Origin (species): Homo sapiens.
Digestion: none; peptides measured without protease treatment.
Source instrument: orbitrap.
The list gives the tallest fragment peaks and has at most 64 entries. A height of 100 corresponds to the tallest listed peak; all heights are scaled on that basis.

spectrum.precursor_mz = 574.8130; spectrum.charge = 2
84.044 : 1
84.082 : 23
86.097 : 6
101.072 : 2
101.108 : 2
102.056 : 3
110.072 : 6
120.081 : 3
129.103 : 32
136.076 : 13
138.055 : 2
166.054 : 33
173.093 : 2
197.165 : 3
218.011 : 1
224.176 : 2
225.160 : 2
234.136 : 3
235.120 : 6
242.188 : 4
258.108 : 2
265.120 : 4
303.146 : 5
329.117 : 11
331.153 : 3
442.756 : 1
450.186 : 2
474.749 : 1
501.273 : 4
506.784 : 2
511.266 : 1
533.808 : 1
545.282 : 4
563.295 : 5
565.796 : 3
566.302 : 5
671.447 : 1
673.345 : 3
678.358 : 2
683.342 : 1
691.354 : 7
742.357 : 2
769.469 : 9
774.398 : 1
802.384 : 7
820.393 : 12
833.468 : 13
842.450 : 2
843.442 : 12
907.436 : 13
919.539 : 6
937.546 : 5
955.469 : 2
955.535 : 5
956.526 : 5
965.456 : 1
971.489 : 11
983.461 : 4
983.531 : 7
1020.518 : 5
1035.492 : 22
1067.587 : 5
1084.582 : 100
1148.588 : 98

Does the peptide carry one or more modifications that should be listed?
Yes. What should be reported: oxidation on M7.

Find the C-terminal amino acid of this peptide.
F (phenylalanine).

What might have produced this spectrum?
KLSEKIM[Oxidation]HF
Chance of being right: 0.99
Alternatives: none found

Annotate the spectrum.
84.044: immonium E-H2O | 84.082: immonium K-NH3 | 86.097: immonium L/I | 101.108: a1 | 102.056: immonium E | 110.072: immonium H | 120.081: immonium F | 224.176: b2-H2O | 225.160: b2-NH3 | 242.188: b2 | 303.146: y2 | 450.186: y3 | 565.796: precursor-H2O++ | 566.302: precursor-NH3++ | 691.354: y5 | 802.384: y6-H2O | 820.393: y6 | 843.442: y7-CH4SO | 907.436: y7 | 919.539: b8-CH4SO | 955.535: a8 | 956.526: y8-CH4SO | 983.531: b8 | 1020.518: y8

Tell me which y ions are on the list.
y2, y3, y5, y6, y7 and y8.

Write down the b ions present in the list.
b2 and b8.

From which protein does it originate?
ATP-dependent RNA helicase DDX1 (DDX1, Q92499), residues 417 to 425.